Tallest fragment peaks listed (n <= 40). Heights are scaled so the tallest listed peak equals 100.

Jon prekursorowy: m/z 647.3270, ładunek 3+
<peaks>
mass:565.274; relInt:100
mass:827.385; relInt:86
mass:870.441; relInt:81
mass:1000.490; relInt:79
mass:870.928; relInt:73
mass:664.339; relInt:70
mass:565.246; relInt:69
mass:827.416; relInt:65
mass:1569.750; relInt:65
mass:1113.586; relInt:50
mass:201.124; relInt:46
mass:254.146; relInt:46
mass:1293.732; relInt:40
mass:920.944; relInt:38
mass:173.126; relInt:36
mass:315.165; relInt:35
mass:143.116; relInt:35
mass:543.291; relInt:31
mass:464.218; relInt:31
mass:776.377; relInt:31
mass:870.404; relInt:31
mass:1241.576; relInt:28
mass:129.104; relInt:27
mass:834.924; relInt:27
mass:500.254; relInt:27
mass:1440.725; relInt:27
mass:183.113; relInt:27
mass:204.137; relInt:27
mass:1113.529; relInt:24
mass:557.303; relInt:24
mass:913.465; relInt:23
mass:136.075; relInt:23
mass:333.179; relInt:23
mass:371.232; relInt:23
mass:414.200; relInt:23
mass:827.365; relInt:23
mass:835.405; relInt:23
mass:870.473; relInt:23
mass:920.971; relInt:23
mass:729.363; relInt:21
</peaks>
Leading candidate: VTAVEAKEDGIYVTMEGK [99%]
Modified residues: none; Cleavages seen: 13 of 17; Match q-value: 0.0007
Annotation:
  565.27 y5
  827.39 y7
  870.44 y16^2
  1000.49 b10
  664.34 y6
  1569.75 y14
  1113.59 b11
  201.12 b2
  254.15 b3-H2O
  920.94 y17^2
  173.13 a2
  315.17 y3-H2O
  464.22 y4
  776.38 y14-H2O^2
  1241.58 y11
  129.10 y1-H2O
  834.92 y15^2
  1440.73 y13
  183.11 b2-H2O
  204.14 y2
  557.30 b11^2
  136.08 imm(Y)
  333.18 y3
  371.23 b4
  414.20 y7^2

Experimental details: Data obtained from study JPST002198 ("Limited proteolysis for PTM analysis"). The protease here was trypsin. MS instrument: TripleTOF 5600.